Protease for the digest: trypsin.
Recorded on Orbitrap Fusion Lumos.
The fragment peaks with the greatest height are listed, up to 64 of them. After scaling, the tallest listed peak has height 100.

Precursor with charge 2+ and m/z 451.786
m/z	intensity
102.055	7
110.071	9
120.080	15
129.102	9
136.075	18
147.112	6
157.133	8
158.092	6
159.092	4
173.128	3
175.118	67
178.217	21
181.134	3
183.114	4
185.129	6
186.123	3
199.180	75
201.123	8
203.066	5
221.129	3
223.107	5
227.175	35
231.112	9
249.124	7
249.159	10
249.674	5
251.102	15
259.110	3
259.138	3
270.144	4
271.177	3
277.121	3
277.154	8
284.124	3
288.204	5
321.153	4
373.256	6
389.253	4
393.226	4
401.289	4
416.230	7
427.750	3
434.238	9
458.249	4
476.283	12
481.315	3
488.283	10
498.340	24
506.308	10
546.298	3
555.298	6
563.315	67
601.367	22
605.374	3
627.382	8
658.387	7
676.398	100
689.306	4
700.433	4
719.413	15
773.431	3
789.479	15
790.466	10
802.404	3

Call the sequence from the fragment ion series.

The precursor has m/z 451.786 and charge 2+, which gives a neutral mass of 901.557 Da.

In the y series, reading runs from the C-terminus and begins at water plus a proton (19.018):
y1 175.118: +156.100 = R
y3 389.253: +214.135 = possibly L/I + T (order not shown)
y4 476.283: +87.030 = S
y5 563.315: +87.032 = S
y6 676.398: +113.083 = L/I
y7 789.479: +113.081 = L/I
Intact peptide (MH+) less the final y ion: 113.09 = L/I

Putting the steps together: LLLSS<214.135>R. This is not a full sequence. L stands for leucine or isoleucine, which have the same mass.

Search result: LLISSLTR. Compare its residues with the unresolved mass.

214.135 = LT (calculated 214.132)
Total: 901.560 Da calculated, 901.557 Da from the precursor.

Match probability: 0.98
Ions assigned: y1 (175.118); y3 (389.253); y4 (476.283); y5 (563.315); y6 (676.398); y7 (789.479); b2 (227.175); y1-NH3 (158.092); y2-NH3 (259.138); y6-H2O (658.387); a2 (199.180); int IS-CO (173.128); int IS-H2O (183.114); int IS (201.123)